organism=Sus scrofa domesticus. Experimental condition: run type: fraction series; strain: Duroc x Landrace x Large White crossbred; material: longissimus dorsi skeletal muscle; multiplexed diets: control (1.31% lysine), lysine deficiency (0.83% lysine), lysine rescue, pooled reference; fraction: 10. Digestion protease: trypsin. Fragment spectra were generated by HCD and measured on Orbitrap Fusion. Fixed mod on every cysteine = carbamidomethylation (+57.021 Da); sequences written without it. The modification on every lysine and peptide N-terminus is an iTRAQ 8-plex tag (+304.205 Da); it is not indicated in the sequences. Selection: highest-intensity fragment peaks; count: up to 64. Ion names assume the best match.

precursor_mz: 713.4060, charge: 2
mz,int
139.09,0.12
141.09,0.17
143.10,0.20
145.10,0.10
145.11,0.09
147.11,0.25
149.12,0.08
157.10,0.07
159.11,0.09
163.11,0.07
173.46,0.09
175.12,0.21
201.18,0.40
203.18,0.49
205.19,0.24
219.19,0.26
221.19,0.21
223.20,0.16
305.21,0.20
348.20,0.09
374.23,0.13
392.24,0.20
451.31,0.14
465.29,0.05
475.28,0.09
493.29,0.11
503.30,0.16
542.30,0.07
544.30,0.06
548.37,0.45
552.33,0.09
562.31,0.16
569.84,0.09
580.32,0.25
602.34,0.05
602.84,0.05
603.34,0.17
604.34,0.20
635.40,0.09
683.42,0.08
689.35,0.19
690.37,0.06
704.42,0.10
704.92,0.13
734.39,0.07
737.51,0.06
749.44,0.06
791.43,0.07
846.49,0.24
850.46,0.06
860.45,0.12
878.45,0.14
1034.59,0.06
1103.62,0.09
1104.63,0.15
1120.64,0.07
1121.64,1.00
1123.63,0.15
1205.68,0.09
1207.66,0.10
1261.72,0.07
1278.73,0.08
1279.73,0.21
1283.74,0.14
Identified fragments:
451.31 y1
548.37 y2
635.40 y3
749.44 y5
846.49 y6
1034.59 y8
392.24 b1
493.29 b2
580.32 b3
734.39 b5
791.43 b6
878.45 b7
475.28 b2-H2O
562.31 b3-H2O
860.45 b7-H2O
465.29 a2
552.33 a3
850.46 a7
704.42 prec-H2O++
704.92 prec-H2O++ iso1
Possible sequences:
* STSPGGSPK 0.99
Modified residues: only the fixed ones
Theoretical neutral mass: 1424.8085 Da
Precursor error: -7.7 ppm
Intensity explained: 27%
Bonds covered: 8 of 8
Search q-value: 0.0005